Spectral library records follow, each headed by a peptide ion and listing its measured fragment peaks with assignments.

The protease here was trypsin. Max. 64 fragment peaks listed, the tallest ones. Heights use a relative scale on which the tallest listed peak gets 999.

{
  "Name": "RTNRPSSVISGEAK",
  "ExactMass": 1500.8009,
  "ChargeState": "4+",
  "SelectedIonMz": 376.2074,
  "Mz": [799.4124, 782.3912, 604.3312, 537.2786, 519.2963, 515.3271, 511.2716, 506.2877, 493.2397, 492.2939, 491.2455, 476.2635, 475.2592, 473.2375, 449.7460, 449.2532, 441.2383, 440.7423, 435.7484, 434.7421, 427.2379, 426.7407, 420.7433, 420.2272, 404.2141, 400.2120, 399.7200, 391.2068, 386.2140, 385.2064, 382.6946, 371.2086, 368.6956, 359.0678, 356.6948, 347.1875, 345.1397, 342.7007, 329.1813, 307.1432, 274.1020, 264.6529, 260.8123, 258.1090, 246.1280, 232.0751, 218.1498, 215.1389, 201.1230, 201.0872, 200.1393, 187.0714, 175.1189, 171.0760, 147.1128, 145.0608, 136.0756, 133.0433, 130.0862, 130.0497, 129.1022, 117.0657, 113.0709, 110.0712],
  "abundance": [30, 23, 30, 18, 96, 16, 33, 60, 12, 72, 433, 39, 23, 30, 449, 23, 22, 34, 999, 39, 73, 50, 65, 54, 133, 518, 24, 125, 438, 62, 17, 31, 15, 17, 60, 18, 35, 28, 46, 75, 116, 41, 38, 14, 54, 68, 248, 15, 25, 35, 45, 45, 25, 21, 187, 73, 18, 18, 113, 17, 213, 19, 179, 20],
  "label": ["b7", "b7-NH3", "y6", "", "", "", "b4-NH3", "b9 2+", "", "", "y5", "", "", "y5-H2O", "b8 2+", "", "", "b8-H2O 2+", "", "", "", "", "", "", "y4", "b7 2+", "", "b7-H2O 2+", "", "", "", "", "", "", "b6 2+", "", "SGEA internal", "", "y3-H2O", "", "SGE internal", "b4 2+", "", "GEA internal", "y5 2+", "", "y2", "", "y2-NH3", "EA internal", "y2-H2O", "GE internal", "", "", "y1", "SG internal", "", "", "y1-NH3", "", "y1-H2O", "SG-CO internal", "", ""]
}
How sure: 0.99

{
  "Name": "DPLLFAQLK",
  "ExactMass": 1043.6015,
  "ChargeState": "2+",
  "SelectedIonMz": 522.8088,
  "Mz": [1028.5497, 947.3527, 719.4431, 678.7042, 606.3593, 592.2532, 497.5205, 460.2483, 459.2922, 366.6357, 351.7560, 347.1687, 340.8574, 332.1934, 327.1703, 326.1713, 294.1815, 267.1155, 260.1977, 251.1485, 233.1632, 219.1124, 215.1384, 213.0865, 211.1446, 201.1235, 187.1442, 186.1230, 185.0917, 183.1489, 171.0756, 147.1125, 145.3391, 143.1175, 136.0754, 130.0862, 129.2865, 129.1022, 129.0654, 120.0807, 110.5410, 110.0713, 105.6428, 102.0548, 101.0709, 100.6349, 89.4998, 89.0597, 88.0392, 87.0552, 87.0439, 86.0964, 84.0807, 84.0489, 84.0445, 81.7557, 75.0553, 74.4267, 74.0600],
  "abundance": [14, 14, 65, 13, 97, 14, 13, 13, 26, 12, 11, 19, 12, 18, 12, 59, 19, 15, 19, 16, 12, 12, 28, 96, 15, 21, 18, 11, 67, 22, 11, 65, 11, 27, 120, 43, 12, 133, 11, 105, 11, 52, 11, 49, 82, 10, 12, 20, 24, 45, 48, 999, 140, 10, 106, 10, 16, 10, 40],
  "label": ["", "", "y6", "", "y5", "", "", "", "y4", "", "", "FAQ internal", "", "LFA internal", "", "b3", "", "", "y2", "", "", "FA internal", "", "b2", "PL internal", "", "", "", "a2", "PL-CO internal", "", "y1", "", "", "", "y1-NH3", "", "y1-H2O", "", "imm(F)", "", "", "", "", "imm(Q)", "", "", "", "a1", "", "", "imm(L/I)", "imm(K-NH3)", "", "imm(Q-NH3)", "", "", "", ""]
}
How sure: 0.99